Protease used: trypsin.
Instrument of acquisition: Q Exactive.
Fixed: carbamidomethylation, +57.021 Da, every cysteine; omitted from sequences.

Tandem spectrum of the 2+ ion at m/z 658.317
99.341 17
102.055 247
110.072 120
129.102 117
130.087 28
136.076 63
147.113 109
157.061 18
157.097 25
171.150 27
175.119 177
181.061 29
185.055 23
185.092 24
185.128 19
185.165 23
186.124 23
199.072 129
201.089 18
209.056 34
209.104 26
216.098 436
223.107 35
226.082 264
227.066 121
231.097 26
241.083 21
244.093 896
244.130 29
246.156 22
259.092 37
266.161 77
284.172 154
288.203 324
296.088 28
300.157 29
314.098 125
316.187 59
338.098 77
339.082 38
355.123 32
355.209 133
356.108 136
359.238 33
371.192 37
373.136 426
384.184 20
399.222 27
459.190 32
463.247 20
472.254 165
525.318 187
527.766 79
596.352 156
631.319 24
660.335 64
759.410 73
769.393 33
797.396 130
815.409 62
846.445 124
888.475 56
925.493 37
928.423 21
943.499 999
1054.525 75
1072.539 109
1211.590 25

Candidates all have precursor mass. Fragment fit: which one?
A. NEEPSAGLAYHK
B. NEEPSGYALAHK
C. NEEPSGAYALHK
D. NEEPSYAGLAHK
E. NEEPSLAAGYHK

(D)

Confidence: secure
What each peak is: 102.055 E immonium, 110.072 H immonium, 129.102 y1-H2O, 130.087 y1-NH3, 136.076 Y immonium, 147.113 y1, 157.097 internal PS-CO, 185.092 internal PS, 185.128 internal LA, 209.104 internal AH, 216.098 a2, 226.082 b2-H2O, 227.066 b2-NH3, 231.097 internal EE-CO, 241.083 internal EE-H2O, 244.093 b2, 259.092 internal EE, 266.161 y2-H2O, 284.172 y2, 355.123 b3-H2O, 355.209 y3, 356.108 b3-NH3, 373.136 b3, 463.247 y9-H2O++, 472.254 y9++, 525.318 y5, 527.766 y10-H2O++, 596.352 y6, 759.410 y7, 846.445 y8, 925.493 y9-H2O, 943.499 y9, 1054.525 y10-H2O, 1072.539 y10